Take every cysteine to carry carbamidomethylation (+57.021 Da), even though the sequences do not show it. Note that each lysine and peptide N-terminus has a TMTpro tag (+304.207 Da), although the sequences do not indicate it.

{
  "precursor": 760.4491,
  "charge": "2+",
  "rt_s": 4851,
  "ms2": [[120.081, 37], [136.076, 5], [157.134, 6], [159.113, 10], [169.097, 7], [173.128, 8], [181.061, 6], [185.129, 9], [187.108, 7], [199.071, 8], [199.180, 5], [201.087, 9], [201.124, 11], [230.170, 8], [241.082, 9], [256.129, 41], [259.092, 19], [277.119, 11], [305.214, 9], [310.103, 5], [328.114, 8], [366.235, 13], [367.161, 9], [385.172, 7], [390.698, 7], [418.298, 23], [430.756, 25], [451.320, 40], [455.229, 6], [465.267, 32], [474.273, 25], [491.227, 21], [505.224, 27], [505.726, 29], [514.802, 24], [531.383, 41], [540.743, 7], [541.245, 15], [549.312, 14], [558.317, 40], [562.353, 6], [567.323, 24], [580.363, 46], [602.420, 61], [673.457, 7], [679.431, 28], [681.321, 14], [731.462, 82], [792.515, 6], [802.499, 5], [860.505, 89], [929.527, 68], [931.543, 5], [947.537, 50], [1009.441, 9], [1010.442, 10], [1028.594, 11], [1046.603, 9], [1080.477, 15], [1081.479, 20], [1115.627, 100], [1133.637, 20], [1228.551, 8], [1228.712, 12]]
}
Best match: LIAEESVSLLAA
Probability: 0.99
PTMs: only the fixed ones
Chemical formula: C62[13C]7H119N13[15N]2O22
Calculated mass: 1518.8830 Da
Precursor mass error: +0.4 ppm
Protein: Monofunctional C1-tetrahydrofolate synthase, mitochondrial (Mthfd1l, Q3V3R1)
Taxon: Mus musculus
Neutral mass: 1518.884 Da
Peaks accounted for:
- internal IA-CO, 157.134
- internal SV-CO, 159.113
- internal SV-H2O, 169.097
- internal SL-CO, 173.128
- internal IA, 185.129
- internal SV, 187.108
- internal AE, 201.087
- internal SL, 201.124
- internal EE-H2O, 241.082
- internal EE, 259.092
- tag ion, 305.214
- b1, 418.298
- b2, 531.383
- b3, 602.420
- b4, 731.462
- b5, 860.505
- b6-H2O, 929.527
- b6, 947.537
- b7-H2O, 1028.594
- b7, 1046.603
- b8-H2O, 1115.627
- b8, 1133.637
- b9-H2O, 1228.712

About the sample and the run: Sample source (organism): Mus musculus. Streptavidin bead enrichment of biotinylated proteins, on-bead trypsin digestion, TMTpro labelling, pooling, high-pH reversed-phase fractionation (6 or 12 fractions); nanoLC on Accucore C18 with FAIMS on Orbitrap Exploris 480 or Ascend, HCD MS2. The sample: extract: streptavidin-enriched biotinylated proteins; fraction: fraction 5. Digestion enzyme: trypsin. The technique used to fragment the peptides was HCD.